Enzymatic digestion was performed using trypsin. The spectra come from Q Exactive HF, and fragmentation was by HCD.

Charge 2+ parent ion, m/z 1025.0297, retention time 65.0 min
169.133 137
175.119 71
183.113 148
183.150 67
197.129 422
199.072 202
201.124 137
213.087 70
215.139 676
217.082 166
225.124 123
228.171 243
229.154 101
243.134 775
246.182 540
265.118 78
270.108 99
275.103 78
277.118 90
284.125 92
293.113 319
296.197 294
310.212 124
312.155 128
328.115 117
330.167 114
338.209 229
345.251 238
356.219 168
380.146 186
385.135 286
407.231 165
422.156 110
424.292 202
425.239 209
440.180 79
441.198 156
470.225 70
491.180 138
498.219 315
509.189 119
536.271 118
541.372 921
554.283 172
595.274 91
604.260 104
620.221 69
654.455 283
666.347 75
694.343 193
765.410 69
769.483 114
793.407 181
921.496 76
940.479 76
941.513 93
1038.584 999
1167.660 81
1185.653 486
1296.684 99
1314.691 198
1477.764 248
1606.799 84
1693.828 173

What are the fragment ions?
| m/z | ion |
|---|---|
| 1038.584 | y10 |
| 541.372 | y5 |
| 243.134 | b2 |
| 215.139 | a2 |
| 246.182 | y2 |
| 1185.653 | y11 |
| 197.129 | internal PV |
| 293.113 | internal EY |
| 498.219 | internal PGDDL |
| 296.197 | internal PVV |
| 385.135 | internal PGDD |
| 654.455 | y6 |
| 1477.764 | y13 |
| 228.171 | y2-H2O |
| 345.251 | y3 |
| 338.209 | b3-H2O |
| 425.239 | b4-H2O |
| 424.292 | internal PVVK |
| 199.072 | internal SE-H2O |
| 1314.691 | y12 |
| 380.146 | internal SEY |
| 1693.828 | y15 |
| 554.283 | b5-H2O |
| 356.219 | b3 |
| 217.082 | internal SE |
| 441.198 | internal DDLP |
| 183.113 | internal LS-H2O |
| 201.124 | internal LS |
| 169.133 | internal PV-CO |
| 312.155 | internal LSE-H2O |
| 310.212 | internal LPV |
| 225.124 | b2-H2O |
| 509.189 | internal SEYE |
| 330.167 | internal LSE |
| 769.483 | y7 |
| 422.156 | internal EYE |
| 229.154 | y2-NH3 |
| 1296.684 | y12-H2O |
| 270.108 | internal PGD |
| 595.274 | internal PGDDLP |
| 277.118 | internal EF |
| 1606.799 | y14 |
| 440.180 | internal YEF |
| 275.103 | internal EY-H2O |
| 265.118 | internal EY-CO |

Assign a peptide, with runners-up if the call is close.
ELLSEYEFPGDDLPVVKV
Conf.: 0.99
Not ruled out: nothing close

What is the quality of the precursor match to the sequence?
Computed m/z 1025.0250, giving +4.6 ppm error.

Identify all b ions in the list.
b2 and b3.

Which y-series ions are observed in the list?
y2, y3, y5, y6, y7, y10, y11, y12, y13, y14 and y15.

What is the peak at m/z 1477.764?
The signal at m/z 1477.764 corresponds to y13, namely the last 13 residues (YEFPGDDLPVVKV), charge 1+.